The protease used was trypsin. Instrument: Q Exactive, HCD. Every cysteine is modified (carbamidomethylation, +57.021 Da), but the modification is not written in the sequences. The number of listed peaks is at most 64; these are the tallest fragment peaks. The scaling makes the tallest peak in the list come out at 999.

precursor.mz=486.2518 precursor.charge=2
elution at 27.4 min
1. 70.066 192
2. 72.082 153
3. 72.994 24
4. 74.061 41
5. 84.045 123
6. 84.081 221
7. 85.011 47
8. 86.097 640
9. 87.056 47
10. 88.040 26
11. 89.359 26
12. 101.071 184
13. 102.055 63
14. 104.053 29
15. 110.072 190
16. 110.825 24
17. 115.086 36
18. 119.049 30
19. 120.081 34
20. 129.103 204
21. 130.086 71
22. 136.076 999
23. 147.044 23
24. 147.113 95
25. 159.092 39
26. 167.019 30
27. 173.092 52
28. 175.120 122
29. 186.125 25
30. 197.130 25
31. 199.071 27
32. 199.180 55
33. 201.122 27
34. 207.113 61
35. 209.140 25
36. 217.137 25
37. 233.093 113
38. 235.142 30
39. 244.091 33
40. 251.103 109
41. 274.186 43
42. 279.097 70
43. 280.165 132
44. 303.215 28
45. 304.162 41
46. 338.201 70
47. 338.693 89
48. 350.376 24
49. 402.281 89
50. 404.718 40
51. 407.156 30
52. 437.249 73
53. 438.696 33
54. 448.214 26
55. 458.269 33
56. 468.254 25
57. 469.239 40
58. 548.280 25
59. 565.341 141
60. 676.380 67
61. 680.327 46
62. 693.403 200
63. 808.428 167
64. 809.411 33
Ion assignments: 147.113 (y1) | 303.215 (y2) | 402.281 (y3) | 565.341 (y4) | 693.403 (y5) | 808.428 (y6) | 404.718 (y6 2+) | 279.097 (b2) | 407.156 (b3) | 129.103 (y1-H2O) | 130.086 (y1-NH3) | 676.380 (y5-NH3) | 338.693 (y5-NH3 2+) | 251.103 (a2) | 72.082 (V immonium) | 84.045 (Q-NH3 immonium) | 84.081 (K-NH3 immonium) | 88.040 (D immonium) | 101.071 (Q immonium) | 136.076 (Y immonium)
Candidate: YDQYVRK (99%)
Formula: C44H66N12O13; Share of listed intensity explained: 53%; Bond coverage: 6 of 6; Cleavage: one end was not made by the enzyme; Residues the ladder does not order: none